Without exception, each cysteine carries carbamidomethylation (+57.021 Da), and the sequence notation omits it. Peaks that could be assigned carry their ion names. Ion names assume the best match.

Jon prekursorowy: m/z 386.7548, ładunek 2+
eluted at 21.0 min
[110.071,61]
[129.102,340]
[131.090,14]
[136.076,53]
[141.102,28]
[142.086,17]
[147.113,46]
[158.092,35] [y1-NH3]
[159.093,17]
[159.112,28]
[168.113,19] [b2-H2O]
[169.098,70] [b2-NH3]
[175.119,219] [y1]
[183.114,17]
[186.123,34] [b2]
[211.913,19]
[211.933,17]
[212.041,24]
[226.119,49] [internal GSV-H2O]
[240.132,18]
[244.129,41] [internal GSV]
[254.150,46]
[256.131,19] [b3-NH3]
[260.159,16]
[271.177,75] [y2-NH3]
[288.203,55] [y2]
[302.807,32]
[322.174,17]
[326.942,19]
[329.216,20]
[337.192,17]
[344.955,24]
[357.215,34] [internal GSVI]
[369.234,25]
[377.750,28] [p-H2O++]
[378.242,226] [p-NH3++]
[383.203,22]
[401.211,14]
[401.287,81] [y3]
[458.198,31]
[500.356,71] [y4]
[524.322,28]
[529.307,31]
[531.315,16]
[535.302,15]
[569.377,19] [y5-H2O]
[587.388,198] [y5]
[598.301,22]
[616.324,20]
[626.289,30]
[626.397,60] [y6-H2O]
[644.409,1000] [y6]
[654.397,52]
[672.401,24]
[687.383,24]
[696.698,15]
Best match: KGSVILR (confident, 99%)
Modified residues: none; Theoretical neutral mass: 771.4967 Da; Matched intensity: 65%; Bonds covered: 6 of 6; Residues whose order the peaks leave open: none

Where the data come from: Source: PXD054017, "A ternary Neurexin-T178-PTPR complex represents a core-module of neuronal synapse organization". Organisms in this study: Mus musculus and Rattus norvegicus. Brain or neuron membrane fractions solubilized in CL-91, affinity-purified, run briefly on SDS-PAGE, lanes cut in two sections, in-gel trypsin digest; nanoLC C18, acetic acid/acetonitrile gradient, Orbitrap Elite (CID top10) or Q Exactive HF-X (HCD top25), positive mode. The digesting enzyme was trypsin.